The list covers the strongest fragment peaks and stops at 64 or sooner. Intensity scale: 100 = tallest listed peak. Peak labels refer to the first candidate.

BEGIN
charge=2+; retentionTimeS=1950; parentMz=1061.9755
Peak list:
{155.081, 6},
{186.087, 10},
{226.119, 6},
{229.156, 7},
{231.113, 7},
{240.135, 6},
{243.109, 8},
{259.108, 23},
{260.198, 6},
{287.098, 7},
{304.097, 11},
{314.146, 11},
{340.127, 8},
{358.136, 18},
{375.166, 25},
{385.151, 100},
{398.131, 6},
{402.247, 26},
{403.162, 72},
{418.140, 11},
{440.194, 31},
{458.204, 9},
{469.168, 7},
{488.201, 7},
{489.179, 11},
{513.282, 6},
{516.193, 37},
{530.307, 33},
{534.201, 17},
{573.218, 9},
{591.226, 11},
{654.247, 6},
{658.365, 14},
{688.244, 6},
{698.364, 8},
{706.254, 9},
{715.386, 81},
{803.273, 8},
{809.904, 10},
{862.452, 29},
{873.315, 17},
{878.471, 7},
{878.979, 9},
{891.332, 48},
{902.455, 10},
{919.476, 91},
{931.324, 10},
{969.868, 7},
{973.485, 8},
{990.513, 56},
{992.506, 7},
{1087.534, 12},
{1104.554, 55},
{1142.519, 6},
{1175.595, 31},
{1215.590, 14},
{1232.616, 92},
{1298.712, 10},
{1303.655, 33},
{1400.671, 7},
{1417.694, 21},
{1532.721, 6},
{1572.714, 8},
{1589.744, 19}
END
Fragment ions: {"402.247": "y3", "530.307": "y4", "658.365": "y5", "715.386": "y6", "862.452": "y7", "919.476": "y8", "990.513": "y9", "1104.554": "y10", "1175.595": "y11", "1232.616": "y12", "1303.655": "y13", "1417.694": "y14", "1532.721": "y15", "1589.744": "y16", "259.108": "b2", "403.162": "b4", "534.201": "b5", "591.226": "b6", "706.254": "b7", "891.332": "b9", "513.282": "y4-NH3", "698.364": "y6-NH3", "902.455": "y8-NH3", "973.485": "y9-NH3", "1087.534": "y10-NH3", "1215.590": "y12-NH3", "1400.671": "y14-NH3", "1572.714": "y16-NH3", "385.151": "b4-H2O", "516.193": "b5-H2O", "573.218": "b6-H2O", "688.244": "b7-H2O", "803.273": "b8-NH3", "873.315": "b9-H2O", "931.324": "b10-NH3", "231.113": "a2", "375.166": "a4", "186.087": "NA internal", "243.109": "NAG internal", "287.098": "GDN internal", "304.097": "MGD internal", "314.146": "GQQ internal", "358.136": "GDNA internal", "418.140": "MGDN internal"}
Match: [-17.0265]-QFGSMGDNAGANAGFGQQRNL
Reliability: 99%
Modified residues: cyclisation to pyroglutamate on the N-terminus; Chemical formula: C88H131N29O31S; Calculated mass: 2121.9286 Da; Share of listed intensity explained: 87%; Cleavages seen: 16 of 20; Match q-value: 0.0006; Observed mass: 2121.936 Da

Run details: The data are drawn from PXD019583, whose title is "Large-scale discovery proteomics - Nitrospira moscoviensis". The sample material stems from Nitrospira moscoviensis. Experimental condition: strain: M-1; genome: NZ_CP011801.1; material: cells; medium: NOB mineral salts medium with nitrite; setting: membrane bioreactor, steady state; extract: membrane protein fraction (DDM solubilised). Proteolysis was carried out with chymotrypsin. Spectra were acquired on Q Exactive.